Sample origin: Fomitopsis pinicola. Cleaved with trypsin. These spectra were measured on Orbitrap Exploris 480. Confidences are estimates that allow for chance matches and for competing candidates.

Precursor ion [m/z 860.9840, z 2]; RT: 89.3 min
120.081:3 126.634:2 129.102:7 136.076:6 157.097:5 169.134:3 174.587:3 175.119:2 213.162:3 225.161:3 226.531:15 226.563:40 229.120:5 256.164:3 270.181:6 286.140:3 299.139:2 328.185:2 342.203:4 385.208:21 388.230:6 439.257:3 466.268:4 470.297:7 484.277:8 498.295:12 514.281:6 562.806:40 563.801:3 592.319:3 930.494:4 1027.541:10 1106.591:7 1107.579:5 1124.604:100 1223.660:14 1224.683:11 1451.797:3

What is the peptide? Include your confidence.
{"GVLDIVPPGVLTGDNVR": 0.99}

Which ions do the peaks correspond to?
1124.604 -> y11+ | 562.806 -> y11++ | 385.208 -> b4+ | 1223.660 -> y12+ | 498.295 -> b5+ | 1027.541 -> y10+ | 129.102 -> a2+ | 470.297 -> a5+ | 1106.591 -> y11-H2O+ | 514.281 -> y10++ | 270.181 -> b3+ | 388.230 -> y3+ | 157.097 -> b2+ | 1107.579 -> y11-NH3+ | 229.120 -> int(LD) | 930.494 -> y9+ | 342.203 -> int(LDI) | 1451.797 -> y14+ | 175.119 -> y1+ | 328.185 -> int(VLD)

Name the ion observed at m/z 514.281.
That's y10++ at m/z 514.281, in other words the last 10 residues (PGVLTGDNVR), charge 2+.